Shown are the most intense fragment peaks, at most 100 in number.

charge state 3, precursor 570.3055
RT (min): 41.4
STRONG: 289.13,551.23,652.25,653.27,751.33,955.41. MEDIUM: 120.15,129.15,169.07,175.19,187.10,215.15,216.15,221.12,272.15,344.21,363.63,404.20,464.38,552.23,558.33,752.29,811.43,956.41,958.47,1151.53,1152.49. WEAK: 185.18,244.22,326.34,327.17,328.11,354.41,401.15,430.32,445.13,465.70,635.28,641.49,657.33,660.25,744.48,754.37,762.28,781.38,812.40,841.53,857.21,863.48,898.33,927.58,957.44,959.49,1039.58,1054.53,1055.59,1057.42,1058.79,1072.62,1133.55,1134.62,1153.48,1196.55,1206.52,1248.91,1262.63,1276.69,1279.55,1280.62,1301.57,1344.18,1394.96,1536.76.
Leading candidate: LTSKQPVGFVTFDNR
ID confidence: high, 99%
Other candidates: -
PTMs: none | Molecular formula: C77H121N21O23 | Theoretical neutral mass: 1707.8944 Da | Matched intensity: 72%
Fragment matches:
120.15: imm F
175.19: y1
187.10: a2
215.15: b2
272.15: y2-NH3
289.13: y2
404.20: y3
430.32: b4
551.23: y4
552.23: y4 iso1
558.33: b5
635.28: y5-NH3
652.25: y5
653.27: y5 iso1
751.33: y6
752.29: y6 iso1
754.37: b7
811.43: b8
812.40: b8 iso1
898.33: y7
955.41: y8
956.41: y8 iso1
958.47: b9
959.49: b9 iso1
1054.53: y9
1133.55: y10-H2O
1134.62: y10-NH3
1151.53: y10
1152.49: y10 iso1
1262.63: y11-NH3
1279.55: y11
1280.62: y11 iso1

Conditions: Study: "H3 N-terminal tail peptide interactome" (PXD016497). Sample source (organism): Xenopus laevis. Experimental condition: material: egg extract; extract: biotinylated H3.3 N-terminal tail peptide pull-down, streptavidin beads. Digest: trypsin. Instrument: Orbitrap Fusion, HCD. Fragment tolerance: 0.5 m/z.